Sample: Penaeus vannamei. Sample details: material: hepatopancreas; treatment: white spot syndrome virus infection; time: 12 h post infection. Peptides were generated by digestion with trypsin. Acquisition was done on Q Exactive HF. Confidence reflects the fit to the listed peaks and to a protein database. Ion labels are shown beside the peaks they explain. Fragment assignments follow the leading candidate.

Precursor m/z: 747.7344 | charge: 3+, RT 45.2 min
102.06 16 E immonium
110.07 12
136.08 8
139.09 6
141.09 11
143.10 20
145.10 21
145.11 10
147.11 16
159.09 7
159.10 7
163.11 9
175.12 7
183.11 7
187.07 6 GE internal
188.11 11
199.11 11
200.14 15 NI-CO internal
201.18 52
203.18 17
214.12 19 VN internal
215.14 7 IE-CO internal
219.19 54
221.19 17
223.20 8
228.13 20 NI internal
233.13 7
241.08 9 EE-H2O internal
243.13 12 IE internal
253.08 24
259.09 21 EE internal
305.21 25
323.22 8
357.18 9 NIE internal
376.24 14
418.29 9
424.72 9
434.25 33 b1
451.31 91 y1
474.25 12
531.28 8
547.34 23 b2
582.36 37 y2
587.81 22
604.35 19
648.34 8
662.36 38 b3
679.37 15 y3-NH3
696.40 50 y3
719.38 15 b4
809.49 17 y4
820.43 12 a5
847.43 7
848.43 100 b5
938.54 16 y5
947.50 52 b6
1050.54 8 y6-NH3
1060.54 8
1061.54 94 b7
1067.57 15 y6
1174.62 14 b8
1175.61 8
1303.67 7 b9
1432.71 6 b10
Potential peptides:
  [+304.2054]-ELDGEVNIEELNMK[+304.2054] 0.99
Modified residues: an iTRAQ 8-plex tag on the N-terminus and an iTRAQ 8-plex tag on K14 | Molecular formula: C82[13C]14H161N23[15N]2O33S | Calculated mass: 2240.1820 Da | Bonds covered: 13 of 13 | Precursor neutral mass: 2240.181 Da | Order not shown by the fragments: none